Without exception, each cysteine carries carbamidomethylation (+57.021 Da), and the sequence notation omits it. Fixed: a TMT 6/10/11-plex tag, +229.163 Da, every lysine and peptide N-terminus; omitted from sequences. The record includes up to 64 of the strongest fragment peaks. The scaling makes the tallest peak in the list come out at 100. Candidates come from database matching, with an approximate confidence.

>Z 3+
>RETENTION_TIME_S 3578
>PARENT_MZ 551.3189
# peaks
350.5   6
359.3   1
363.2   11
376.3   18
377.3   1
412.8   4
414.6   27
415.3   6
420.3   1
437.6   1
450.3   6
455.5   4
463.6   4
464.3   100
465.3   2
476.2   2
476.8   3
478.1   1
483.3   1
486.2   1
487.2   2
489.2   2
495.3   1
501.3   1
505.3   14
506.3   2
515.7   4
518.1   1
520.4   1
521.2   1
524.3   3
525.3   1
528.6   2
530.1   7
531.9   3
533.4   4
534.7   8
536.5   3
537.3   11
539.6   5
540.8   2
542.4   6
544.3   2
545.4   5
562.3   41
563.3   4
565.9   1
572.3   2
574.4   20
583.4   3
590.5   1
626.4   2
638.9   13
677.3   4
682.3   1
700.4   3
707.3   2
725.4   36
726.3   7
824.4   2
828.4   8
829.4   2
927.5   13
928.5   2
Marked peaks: 363.2 -> y(4)++ | 376.3 -> y(1) | 377.3 -> y(1) isotope | 412.8 -> y(5)++ | 414.6 -> b(6)++ | 464.3 -> b(7)++ | 476.8 -> y(6)++ | 505.3 -> y(2) | 506.3 -> y(2) isotope | 562.3 -> y(3) | 563.3 -> y(3) isotope | 572.3 -> b(4) | 574.4 -> b(9)++ | 638.9 -> b(10)++ | 700.4 -> b(5) | 725.4 -> y(4) | 726.3 -> y(4) isotope | 824.4 -> y(5) | 828.4 -> b(6) | 829.4 -> b(6) isotope | 927.5 -> b(7) | 928.5 -> b(7) isotope
Top hit: AISAQQVYGEK [confident, 99%]
PTMs: only the fixed ones | Formula: C68[13C]8H124N16[15N]2O22 | Error: +0.1 ppm | Matched intensity: 72% | Protein: Enhancer of polycomb homolog 1 (EPC1, Q9H2F5) | Protein's organism: Homo sapiens | Order not fixed by the main ion series: A1-A4

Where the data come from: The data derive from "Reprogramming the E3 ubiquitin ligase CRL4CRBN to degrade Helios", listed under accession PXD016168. The biological source of the sample is Homo sapiens. The sample: run type: fraction series; strain: Jurkat; material: cells; health: T-cell acute lymphoblastic leukemia cell line; time: 4 hours; tmt channels: vehicle (DMSO) x3, ALV1 1 µM, ALV2 1 µM; fraction: 1. Protease used: trypsin. Note that the data were acquired on Orbitrap Fusion Lumos with CID fragmentation. Low-resolution MS/MS; allow 0.5 m/z on fragment masses.